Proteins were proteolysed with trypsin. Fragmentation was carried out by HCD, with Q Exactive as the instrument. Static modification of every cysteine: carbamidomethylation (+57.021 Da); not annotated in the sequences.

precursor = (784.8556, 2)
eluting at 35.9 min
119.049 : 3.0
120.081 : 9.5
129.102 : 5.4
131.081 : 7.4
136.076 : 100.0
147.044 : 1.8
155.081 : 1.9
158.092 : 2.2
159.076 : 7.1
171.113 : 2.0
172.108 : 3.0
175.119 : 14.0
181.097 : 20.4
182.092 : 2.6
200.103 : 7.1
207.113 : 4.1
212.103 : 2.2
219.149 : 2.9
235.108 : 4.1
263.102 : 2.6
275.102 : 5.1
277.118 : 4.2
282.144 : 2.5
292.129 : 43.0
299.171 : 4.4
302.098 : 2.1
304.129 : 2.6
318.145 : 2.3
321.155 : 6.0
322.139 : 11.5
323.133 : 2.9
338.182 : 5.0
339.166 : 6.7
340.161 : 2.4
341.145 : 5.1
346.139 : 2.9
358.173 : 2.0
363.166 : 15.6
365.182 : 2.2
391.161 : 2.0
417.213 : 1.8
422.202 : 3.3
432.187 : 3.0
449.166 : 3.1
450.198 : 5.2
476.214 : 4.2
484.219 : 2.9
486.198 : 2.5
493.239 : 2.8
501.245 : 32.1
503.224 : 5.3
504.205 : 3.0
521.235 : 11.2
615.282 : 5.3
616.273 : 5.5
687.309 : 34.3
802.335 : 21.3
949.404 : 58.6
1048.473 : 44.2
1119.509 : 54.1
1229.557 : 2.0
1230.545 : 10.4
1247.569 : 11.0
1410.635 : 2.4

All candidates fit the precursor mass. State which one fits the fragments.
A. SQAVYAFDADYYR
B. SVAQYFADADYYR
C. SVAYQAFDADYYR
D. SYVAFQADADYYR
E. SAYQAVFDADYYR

E; SAYQAVFDADYYR. Count of matched b and y ions: 7 for A, 6 for B, 7 for C, 6 for D and 15 for E.

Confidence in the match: 99%
Matched peaks: [(120.08, "imm. F"), (131.08, "a2"), (136.08, "imm. Y"), (158.09, "y1-NH3"), (159.08, "b2"), (171.11, "int. AV"), (172.11, "int. QA-CO"), (175.12, "y1"), (200.10, "int. QA"), (207.11, "int. AY-CO"), (235.11, "int. AY"), (263.10, "int. FD"), (292.13, "int. YQ"), (299.17, "int. QAV"), (302.10, "int. DAD"), (304.13, "b3-H2O"), (321.16, "y2-NH3"), (322.14, "b3"), (338.18, "y2"), (363.17, "int. AYQ"), (422.20, "a4"), (432.19, "b4-H2O"), (449.17, "int. FDAD"), (450.20, "b4"), (484.22, "y3-NH3"), (493.24, "a5"), (501.25, "y3"), (503.22, "b5-H2O"), (504.21, "b5-NH3"), (521.24, "b5"), (615.28, "y10-H2O++"), (616.27, "y4"), (687.31, "y5"), (802.34, "y6"), (949.40, "y7"), (1048.47, "y8"), (1119.51, "y9"), (1229.56, "y10-H2O"), (1230.55, "y10-NH3"), (1247.57, "y10"), (1410.64, "y11")]